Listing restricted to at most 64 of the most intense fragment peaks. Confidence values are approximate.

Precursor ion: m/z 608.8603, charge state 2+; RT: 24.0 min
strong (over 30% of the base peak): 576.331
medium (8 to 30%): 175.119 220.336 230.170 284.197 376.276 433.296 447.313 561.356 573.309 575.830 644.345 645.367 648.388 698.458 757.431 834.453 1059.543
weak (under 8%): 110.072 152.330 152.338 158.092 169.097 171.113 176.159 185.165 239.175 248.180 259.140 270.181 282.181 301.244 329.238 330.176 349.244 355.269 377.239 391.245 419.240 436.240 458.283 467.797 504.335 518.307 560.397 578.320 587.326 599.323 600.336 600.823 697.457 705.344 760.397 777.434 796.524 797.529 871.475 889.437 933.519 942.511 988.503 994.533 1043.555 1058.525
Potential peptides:
  LGLVGESGAGK(tmt) (very strong)
PTMs: a TMT 6/10/11-plex tag on K11; Chemical formula: C50[13C]4H94N13[15N]O17; Calculated monoisotopic mass: 1215.7026 Da; Explained intensity: 24%; Bond coverage: 9 of 10; Protein match: ABC transporter ATP-binding protein (DQK91_19540, A0A6P1ZCY3); Position in protein: 43-53; Species: Oceanidesulfovibrio marinus; Precursor neutral mass: 1215.706 Da
Labelled peaks: 171.113 -> b2, 230.170 -> cleaved tag, 270.181 -> internal GLV, 284.197 -> b3, 376.276 -> y1, 433.296 -> y2, 504.335 -> y3, 561.356 -> y4, 648.388 -> y5, 760.397 -> y6-NH3, 777.434 -> y6, 834.453 -> y7, 933.519 -> y8

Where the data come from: Biological source: Oceanidesulfovibrio marinus. The sample: run type: fraction series; strain: CS1; material: cells. Peptides were generated by digestion with trypsin. Note that the data were acquired on Q Exactive Plus with HCD fragmentation.